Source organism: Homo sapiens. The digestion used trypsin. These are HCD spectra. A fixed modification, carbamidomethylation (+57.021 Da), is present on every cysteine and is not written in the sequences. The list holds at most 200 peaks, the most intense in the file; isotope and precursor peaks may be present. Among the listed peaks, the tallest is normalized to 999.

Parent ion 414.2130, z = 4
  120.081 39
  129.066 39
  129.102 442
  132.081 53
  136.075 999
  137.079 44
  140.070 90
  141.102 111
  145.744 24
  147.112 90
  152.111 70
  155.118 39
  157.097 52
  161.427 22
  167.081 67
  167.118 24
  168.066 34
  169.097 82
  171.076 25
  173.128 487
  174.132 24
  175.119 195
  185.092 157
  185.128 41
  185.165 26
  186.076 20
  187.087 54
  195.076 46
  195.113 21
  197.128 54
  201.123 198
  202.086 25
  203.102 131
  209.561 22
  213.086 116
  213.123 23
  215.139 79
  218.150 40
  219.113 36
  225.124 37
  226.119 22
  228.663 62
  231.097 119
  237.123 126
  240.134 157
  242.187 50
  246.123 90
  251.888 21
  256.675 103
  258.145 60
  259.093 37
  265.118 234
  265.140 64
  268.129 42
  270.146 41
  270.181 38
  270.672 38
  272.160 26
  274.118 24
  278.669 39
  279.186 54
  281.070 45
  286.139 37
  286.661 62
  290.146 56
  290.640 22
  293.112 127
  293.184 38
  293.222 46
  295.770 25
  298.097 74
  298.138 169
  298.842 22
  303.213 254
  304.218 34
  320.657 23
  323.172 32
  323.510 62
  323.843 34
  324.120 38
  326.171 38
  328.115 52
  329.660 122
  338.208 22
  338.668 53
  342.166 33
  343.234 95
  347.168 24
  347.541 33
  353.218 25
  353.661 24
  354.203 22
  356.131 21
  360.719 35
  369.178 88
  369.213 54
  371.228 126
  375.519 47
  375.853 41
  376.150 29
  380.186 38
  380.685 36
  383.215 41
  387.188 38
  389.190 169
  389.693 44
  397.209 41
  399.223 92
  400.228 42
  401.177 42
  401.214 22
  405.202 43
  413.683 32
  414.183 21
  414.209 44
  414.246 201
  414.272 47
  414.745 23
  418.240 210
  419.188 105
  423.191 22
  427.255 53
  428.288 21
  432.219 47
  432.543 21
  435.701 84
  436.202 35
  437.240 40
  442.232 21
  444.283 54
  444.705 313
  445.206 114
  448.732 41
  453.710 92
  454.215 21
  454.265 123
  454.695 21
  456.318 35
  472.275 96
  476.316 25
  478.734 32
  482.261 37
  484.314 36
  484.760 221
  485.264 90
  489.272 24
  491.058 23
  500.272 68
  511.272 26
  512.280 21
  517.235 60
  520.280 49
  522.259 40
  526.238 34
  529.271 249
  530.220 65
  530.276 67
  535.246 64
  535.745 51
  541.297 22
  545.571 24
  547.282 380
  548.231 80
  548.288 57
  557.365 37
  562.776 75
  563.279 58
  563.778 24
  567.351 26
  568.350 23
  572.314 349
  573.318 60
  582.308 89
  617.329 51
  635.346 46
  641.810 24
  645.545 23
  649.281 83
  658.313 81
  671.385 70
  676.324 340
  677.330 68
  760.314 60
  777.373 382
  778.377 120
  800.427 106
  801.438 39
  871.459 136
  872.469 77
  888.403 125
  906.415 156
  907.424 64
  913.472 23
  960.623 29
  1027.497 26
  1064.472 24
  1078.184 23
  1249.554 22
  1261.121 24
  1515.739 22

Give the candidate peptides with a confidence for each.
* IKELTYQ(deam)TEEDRK | 0.95

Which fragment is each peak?
147.11 -> y1, 303.21 -> y2, 152.11 -> y2^2, 418.24 -> y3, 547.28 -> y4, 676.32 -> y5, 338.67 -> y5^2, 777.37 -> y6, 389.19 -> y6^2, 906.42 -> y7, 453.71 -> y7^2, 535.25 -> y8^2, 242.19 -> b2, 371.23 -> b3, 484.31 -> b4, 293.18 -> b5^2, 129.10 -> y1-H2O, 400.23 -> y3-H2O, 401.21 -> y3-NH3, 529.27 -> y4-H2O, 265.14 -> y4-H2O^2, 658.31 -> y5-H2O, 329.66 -> y5-H2O^2, 380.19 -> y6-H2O^2, 888.40 -> y7-H2O, 444.71 -> y7-H2O^2, 526.24 -> y8-H2O^2, 353.22 -> b3-H2O, 354.20 -> b3-NH3, 567.35 -> b5-H2O, 343.23 -> a3, 456.32 -> a4, 401.18 -> int(EDR), 472.28 -> int(KELT), 530.22 -> int(EEDR), 136.08 -> immonium Y, 137.08 -> immonium Y M+1, 304.22 -> y2 M+1, 380.69 -> y6-H2O^2 M+1, 389.69 -> y6^2 M+1, 445.21 -> y7-H2O^2 M+1, 454.22 -> y7^2 M+1, 530.28 -> y4-H2O M+1, 535.75 -> y8^2 M+1, 548.29 -> y4 M+1, 677.33 -> y5 M+1, 778.38 -> y6 M+1, 907.42 -> y7 M+1

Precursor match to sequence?
Expected m/z 414.2137; deviation -1.7 ppm.

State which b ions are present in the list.
b2, b3, b4 and b5.

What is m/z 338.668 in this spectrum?
m/z 338.668 is due to y5^2, that is, the last 5 residues (EEDRK), charge 2+.